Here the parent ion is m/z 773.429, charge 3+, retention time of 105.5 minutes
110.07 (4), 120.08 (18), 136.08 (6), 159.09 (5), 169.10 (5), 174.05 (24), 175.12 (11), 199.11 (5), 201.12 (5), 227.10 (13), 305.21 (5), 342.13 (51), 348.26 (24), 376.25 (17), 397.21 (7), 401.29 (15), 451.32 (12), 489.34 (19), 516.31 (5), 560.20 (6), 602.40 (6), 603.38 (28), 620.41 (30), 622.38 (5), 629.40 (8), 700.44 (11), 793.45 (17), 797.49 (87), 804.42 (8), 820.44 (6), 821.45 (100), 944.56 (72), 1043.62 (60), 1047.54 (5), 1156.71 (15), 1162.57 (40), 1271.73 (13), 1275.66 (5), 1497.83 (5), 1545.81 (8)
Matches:
1) (tmtpro)-AINW(diox)PEDIVFPALDILR, high
Mods: a TMTpro tag on the N-terminus and dioxidation on W4
Molecular formula: C102[13C]7H169N23[15N]2O30
Theoretical neutral mass: 2317.2643 Da
Bond coverage: 14 of 16
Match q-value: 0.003
Measured neutral mass: 2317.265 Da
Order taken from the database: P5-E6
Marked peaks:
110.07 4 unassigned
120.08 18 immonium F
136.08 6 unassigned
159.09 5 immonium W
169.10 5 int PA
174.05 24 unassigned
175.12 11 y1
199.11 5 int PE-CO
201.12 5 unassigned
227.10 13 int PE
305.21 5 tag ion
342.13 51 int PED
348.26 24 a1
376.25 17 b1
397.21 7 int PALD
401.29 15 y3
451.32 12 unassigned
489.34 19 b2
516.31 5 y4
560.20 6 int W(diox)PED
602.40 6 unassigned
603.38 28 b3
620.41 30 unassigned
622.38 5 unassigned
629.40 8 y5
700.44 11 y6
793.45 17 a4
797.49 87 y7
804.42 8 b4-NH3
820.44 6 unassigned
821.45 100 b4
944.56 72 y8
1043.62 60 y9
1047.54 5 b6
1156.71 15 y10
1162.57 40 b7
1271.73 13 y11
1275.66 5 b8
1497.83 5 y13
1545.81 8 unassigned

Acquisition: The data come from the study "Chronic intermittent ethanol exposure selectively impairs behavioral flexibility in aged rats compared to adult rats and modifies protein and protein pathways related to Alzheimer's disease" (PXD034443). Taxonomy: Rattus norvegicus. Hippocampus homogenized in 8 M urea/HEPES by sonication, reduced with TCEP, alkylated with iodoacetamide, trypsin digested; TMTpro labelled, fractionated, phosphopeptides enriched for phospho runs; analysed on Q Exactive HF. Recorded for this sample: material: hippocampus; time: aged (70 weeks old at start); tmt mix: ethanol gavage and water gavage rats; fraction: 12. Enzyme: trypsin. The mass spectrometer used for acquisition was Q Exactive HF.